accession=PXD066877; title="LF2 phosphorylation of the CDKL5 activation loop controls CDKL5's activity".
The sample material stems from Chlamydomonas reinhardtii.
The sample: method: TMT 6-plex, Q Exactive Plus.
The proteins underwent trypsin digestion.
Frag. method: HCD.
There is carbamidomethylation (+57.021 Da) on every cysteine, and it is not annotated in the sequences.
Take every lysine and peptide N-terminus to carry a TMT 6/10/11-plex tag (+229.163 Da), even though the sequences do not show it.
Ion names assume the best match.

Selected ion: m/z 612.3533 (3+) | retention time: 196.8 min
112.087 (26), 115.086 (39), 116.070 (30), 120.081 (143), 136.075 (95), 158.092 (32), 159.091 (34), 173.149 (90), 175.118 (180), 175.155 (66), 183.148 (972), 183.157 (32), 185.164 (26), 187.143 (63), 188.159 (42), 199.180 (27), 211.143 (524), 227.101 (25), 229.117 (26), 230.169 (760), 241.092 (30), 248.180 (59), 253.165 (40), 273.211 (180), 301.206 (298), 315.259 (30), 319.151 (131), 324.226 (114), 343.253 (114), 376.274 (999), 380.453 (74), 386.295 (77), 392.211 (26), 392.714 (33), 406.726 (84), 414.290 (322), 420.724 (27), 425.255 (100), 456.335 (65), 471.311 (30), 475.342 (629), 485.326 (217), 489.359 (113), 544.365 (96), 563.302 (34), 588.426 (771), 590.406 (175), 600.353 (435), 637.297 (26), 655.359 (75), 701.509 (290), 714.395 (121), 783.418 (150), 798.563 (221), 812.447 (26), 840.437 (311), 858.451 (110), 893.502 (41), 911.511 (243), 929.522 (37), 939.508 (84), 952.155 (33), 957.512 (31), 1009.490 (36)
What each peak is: PL-CO internal = 183.148, PL internal = 211.143, tag ion = 230.169, a1 = 273.211, b1 = 301.206, PLL internal = 324.226, y1 = 376.274, a2 = 386.295, b2 = 414.290, y2 = 475.342, b3 = 485.326, y3 = 588.426, b4 = 600.353, y4 = 701.509, b5 = 714.395, b6-H3PO4 = 783.418, y5 = 798.563, b7-H3PO4 = 840.437, b8-H3PO4 = 939.508
Rank 1: ALADNS[Phospho]GVPLLVK [0.99]
Modified residues: phosphorylation on S6
Formula: C74[13C]8H142N17[15N]2O25P
Explained intensity: 72%
Taxon: Chlamydomonas reinhardtii
Precursor neutral mass: 1834.038 Da
Residues the ladder does not order: S6-V8